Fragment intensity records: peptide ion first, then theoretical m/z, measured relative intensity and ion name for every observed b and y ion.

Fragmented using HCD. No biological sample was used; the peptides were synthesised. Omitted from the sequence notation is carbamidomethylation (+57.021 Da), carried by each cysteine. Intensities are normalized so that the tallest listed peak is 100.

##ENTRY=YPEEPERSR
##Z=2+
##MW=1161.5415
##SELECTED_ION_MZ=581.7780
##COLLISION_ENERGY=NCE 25
#  Product m/z  Relative  ion
1  175.119  10  y1
2  261.123  10  b2
3  262.151  6  y2
4  322.677  17  y5(2+)
5  387.199  100  y6(2+)
6  390.166  17  b3
7  418.252  32  y3
8  451.720  53  y7(2+)
9  500.246  77  y8(2+)
10  519.209  45  b4
11  644.347  53  y5
12  745.304  28  b6
13  773.390  17  y6
14  901.405  4  b7
15  902.433  8  y7
16  988.437  8  b8

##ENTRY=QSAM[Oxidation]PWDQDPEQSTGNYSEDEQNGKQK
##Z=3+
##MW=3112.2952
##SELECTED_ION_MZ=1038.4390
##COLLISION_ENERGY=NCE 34
#  Product m/z  Relative  ion
1  147.113  17  y1
2  216.098  72  b2
3  275.171  23  y2
4  287.135  89  b3
5  434.170  50  b4
6  460.288  27  y4
7  574.331  52  y5
8  581.770  16  y10(2+)
9  702.389  32  y6
10  799.358  22  y14(2+)
11  831.432  44  y7
12  946.459  42  y8
13  1019.951  51  y18(2+)
14  1162.533  100  y10
15  1172.468  19  b10
16  1325.597  46  y11
17  1340.573  42  y23(2+)
18  1439.640  19  y12
19  1496.661  57  y13
20  1597.709  29  y14
21  1684.741  32  y15

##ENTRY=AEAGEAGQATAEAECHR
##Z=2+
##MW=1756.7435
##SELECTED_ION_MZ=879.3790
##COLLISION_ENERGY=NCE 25
#  Product m/z  Relative  ion
1  175.119  12  y1
2  201.087  13  b2
3  272.124  9  b3
4  312.178  11  y2
5  329.146  18  b4
6  458.188  19  b5
7  472.209  30  y3
8  529.225  23  b6
9  586.247  9  b7
10  586.759  3  y10(2+)
11  601.251  21  y4
12  615.270  13  y11(2+)
13  650.789  29  y12(2+)
14  672.288  37  y5
15  714.305  22  b8
16  715.310  19  y13(2+)
17  743.821  43  y14(2+)
18  779.339  100  y15(2+)
19  785.342  24  b9
20  801.331  28  y6
21  843.860  11  y16(2+)
22  872.368  43  y7
23  886.390  13  b10
24  957.427  7  b11
25  973.416  72  y8
26  1044.453  76  y9
27  1086.470  9  b12
28  1157.507  6  b13
29  1172.511  24  y10
30  1229.533  78  y11
31  1286.550  9  b14
32  1300.570  42  y12
33  1429.612  5  y13
34  1446.580  3  b15
35  1486.634  5  y14
36  1557.671  3  y15
37  1583.639  7  b16

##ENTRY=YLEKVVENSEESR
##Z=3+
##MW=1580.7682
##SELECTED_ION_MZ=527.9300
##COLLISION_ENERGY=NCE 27
#  Product m/z  Relative  ion
1  175.119  4  y1
2  262.151  22  y2
3  277.155  32  b2
4  304.138  7  y5(2+)
5  361.159  4  y6(2+)
6  391.194  38  y3
7  406.197  5  b3
8  425.680  1  y7(2+)
9  431.239  5  b7(2+)
10  475.215  1  y8(2+)
11  488.261  4  b8(2+)
12  520.236  38  y4
13  531.777  3  b9(2+)
14  534.292  3  b4
15  588.796  19  y10(2+)
16  607.268  44  y5
17  633.361  15  b5
18  653.318  100  y11(2+)
19  709.860  44  y12(2+)
20  721.311  37  y6
21  732.429  14  b6
22  850.354  19  y7
23  861.472  15  b7
24  949.422  20  y8
25  975.515  5  b8
26  1048.491  13  y9
27  1062.547  1  b9

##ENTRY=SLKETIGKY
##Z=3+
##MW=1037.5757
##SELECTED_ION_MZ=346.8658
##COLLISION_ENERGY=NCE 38
#  Product m/z  Relative  ion
1  182.081  31  y1
2  201.123  14  b2
3  310.176  45  y2
4  329.218  6  b3
5  367.198  100  y3
6  458.261  35  b4
7  480.282  12  y4
8  559.309  26  b5
9  581.329  5  y5
10  710.372  6  y6

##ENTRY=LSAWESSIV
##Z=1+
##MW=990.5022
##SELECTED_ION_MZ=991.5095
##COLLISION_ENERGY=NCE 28
#  Product m/z  Relative  ion
1  201.123  8  b2
2  231.170  8  y2
3  272.160  14  b3
4  458.240  49  b4
5  534.277  12  y5
6  587.282  100  b5
7  674.314  43  b6
8  720.356  15  y6
9  761.346  47  b7
10  874.430  37  b8

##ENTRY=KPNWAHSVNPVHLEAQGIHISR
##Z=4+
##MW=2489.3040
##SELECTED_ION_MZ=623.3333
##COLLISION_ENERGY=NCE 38
#  Product m/z  Relative  ion
1  175.119  90  y1
2  226.155  18  b2
3  228.138  19  y6(3+)
4  256.651  43  y4(2+)
5  262.151  31  y2
6  367.690  35  b6(2+)
7  375.235  45  y3
8  411.206  55  b7(2+)
9  420.898  33  y11(3+)
10  441.251  22  y8(2+)
11  512.294  79  y4
12  517.762  86  b9(2+)
13  562.315  26  y10(2+)
14  566.288  43  b10(2+)
15  597.314  36  b5
16  630.844  85  y11(2+)
17  682.399  70  y6
18  684.352  27  b12(2+)
19  728.905  18  y13(2+)
20  734.373  22  b6
21  810.458  23  y7
22  821.405  22  b7
23  881.495  100  y8
24  920.474  24  b8
25  1010.538  85  y9
26  1034.517  24  b9
27  1123.622  59  y10
28  1260.681  25  y11

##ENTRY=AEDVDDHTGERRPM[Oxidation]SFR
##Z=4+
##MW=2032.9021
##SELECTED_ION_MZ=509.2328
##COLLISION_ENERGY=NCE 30
#  Product m/z  Relative  ion
1  175.119  1  y1
2  201.087  15  b2
3  316.114  5  b3
4  415.182  1  b4
5  463.898  11  y11(3+)
6  483.259  1  y7(2+)
7  502.241  8  y12(3+)
8  540.583  15  y13(3+)
9  573.606  16  y14(3+)
10  576.291  1  y9(2+)
11  611.948  100  y15(3+)
12  654.962  17  y16(3+)